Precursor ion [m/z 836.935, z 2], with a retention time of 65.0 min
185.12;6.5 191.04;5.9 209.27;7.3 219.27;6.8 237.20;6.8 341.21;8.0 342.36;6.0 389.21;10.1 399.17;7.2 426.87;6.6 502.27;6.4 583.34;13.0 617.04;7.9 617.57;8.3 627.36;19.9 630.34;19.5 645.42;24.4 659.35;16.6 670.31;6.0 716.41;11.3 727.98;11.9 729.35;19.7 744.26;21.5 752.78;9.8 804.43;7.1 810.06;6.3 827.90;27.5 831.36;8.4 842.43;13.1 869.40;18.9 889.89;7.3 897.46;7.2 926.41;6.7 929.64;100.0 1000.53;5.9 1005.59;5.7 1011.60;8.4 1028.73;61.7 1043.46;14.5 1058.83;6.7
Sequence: SMDSSHVSLVQLTLR (0.99)
Mods: none
Monoisotopic mass: 1671.8614 Da
Cleavages seen: 10 of 14
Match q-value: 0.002
Source protein: Proliferating cell nuclear antigen (Pcna, P17918)
Protein positions: 39-53
Stretches of unproven order: S1-M2, T13-R15
Ions assigned: y3 (389.21) | y4 (502.27) | y5 (630.34) | y6 (729.35) | y7 (842.43) | y8 (929.64) | y9 (1028.73) | y10²⁺ (583.34) | y12²⁺ (670.31) | y13²⁺ (727.98) | b2 (219.27) | b6 (645.42) | b7 (744.26) | b8 (831.36) | b10 (1043.46) | y9-NH3 (1011.60) | b9-H2O (926.41) | a2 (191.04) | a6 (617.04) | b6-H2O or y11²⁺ (627.36) | p-H2O²⁺ (827.90)

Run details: Taxonomy: Mus musculus. Sample details: material: oncogene-expressing (E1A, HRas G12V) mouse embryonic fibroblasts; genotype: Rnf144b knockdown (shRNA); medium: DMEM with 10% FBS. Digestion of the proteins employed trypsin. Instrument: Orbitrap Eclipse; fragmentation: HCD. The fragment scans are low resolution (about ±0.5 m/z).